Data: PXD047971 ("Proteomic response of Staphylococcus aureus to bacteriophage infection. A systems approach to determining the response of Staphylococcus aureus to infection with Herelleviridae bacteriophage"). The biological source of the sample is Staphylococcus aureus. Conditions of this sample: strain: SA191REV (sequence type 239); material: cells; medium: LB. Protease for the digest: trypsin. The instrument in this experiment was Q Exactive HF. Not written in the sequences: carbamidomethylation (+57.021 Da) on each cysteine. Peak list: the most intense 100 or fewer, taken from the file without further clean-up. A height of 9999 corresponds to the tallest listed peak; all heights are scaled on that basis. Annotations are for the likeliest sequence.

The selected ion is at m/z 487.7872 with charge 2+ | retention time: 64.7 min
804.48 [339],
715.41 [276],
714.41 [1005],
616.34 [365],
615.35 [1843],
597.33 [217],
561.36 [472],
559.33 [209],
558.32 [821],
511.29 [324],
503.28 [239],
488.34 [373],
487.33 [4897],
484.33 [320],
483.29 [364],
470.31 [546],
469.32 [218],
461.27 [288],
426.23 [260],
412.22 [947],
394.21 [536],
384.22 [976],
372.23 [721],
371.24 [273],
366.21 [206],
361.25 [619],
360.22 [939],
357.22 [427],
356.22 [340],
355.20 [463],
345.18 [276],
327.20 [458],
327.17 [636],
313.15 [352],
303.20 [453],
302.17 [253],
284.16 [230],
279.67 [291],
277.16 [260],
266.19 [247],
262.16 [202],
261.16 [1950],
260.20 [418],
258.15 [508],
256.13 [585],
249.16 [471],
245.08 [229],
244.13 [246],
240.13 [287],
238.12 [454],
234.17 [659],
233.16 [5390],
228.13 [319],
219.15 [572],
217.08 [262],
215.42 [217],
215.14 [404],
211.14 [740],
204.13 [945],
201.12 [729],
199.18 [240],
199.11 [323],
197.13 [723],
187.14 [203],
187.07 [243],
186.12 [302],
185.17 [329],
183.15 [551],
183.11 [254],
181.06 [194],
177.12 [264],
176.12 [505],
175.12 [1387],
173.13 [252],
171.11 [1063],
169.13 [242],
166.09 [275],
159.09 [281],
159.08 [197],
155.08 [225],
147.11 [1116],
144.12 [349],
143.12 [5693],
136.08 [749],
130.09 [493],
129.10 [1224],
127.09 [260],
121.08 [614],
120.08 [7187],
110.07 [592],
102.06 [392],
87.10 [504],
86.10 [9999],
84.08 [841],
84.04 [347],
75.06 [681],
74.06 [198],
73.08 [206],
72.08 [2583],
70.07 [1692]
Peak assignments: {"147.11": "y1 +K", "204.13": "y2 +G", "303.20": "y3 +V", "461.27": "y5 +TG", "558.32": "y6 +P", "279.67": "y6++", "714.41": "y8 +VG", "261.16": "b2 +LF", "360.22": "b3 +V", "615.35": "b6 +GPT", "129.10": "y1-H2O", "130.09": "y1-NH3", "186.12": "y2-H2O", "233.16": "a2", "127.09": "int. GP-CO", "155.08": "int. GP", "159.08": "int. TG", "171.11": "int. PT-CO", "199.11": "int. PT", "238.12": "int. GPT-H2O", "240.13": "int. TGV-H2O", "256.13": "int. GPT", "258.15": "int. TGV", "313.15": "int. GPTG", "355.20": "int. VGPT", "412.22": "int. PTGVG", "70.07": "imm. P", "72.08": "imm. V", "74.06": "imm. T", "84.08": "imm. K-NH3", "86.10": "imm. L/I", "120.08": "imm. F", "73.08": "imm. V 13C", "87.10": "imm. L/I 13C", "121.08": "imm. F 13C", "234.17": "a2 13C", "262.16": "b2 13C", "559.33": "y6 13C", "715.41": "y8 13C"}
Plausible peptides:
  LFVGPTGVGK, probability 0.99
Mods: none; Chemical formula: C46H75N11O12; Calculated monoisotopic mass: 973.5597 Da; Mass error: +0.2 ppm; Explained intensity: 58%; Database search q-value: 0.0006; Protein match: ATP-dependent Clp protease ATP-binding subunit ClpL (clpL, Q99R88); Protein positions: 454-463; Termini: one end was not made by the enzyme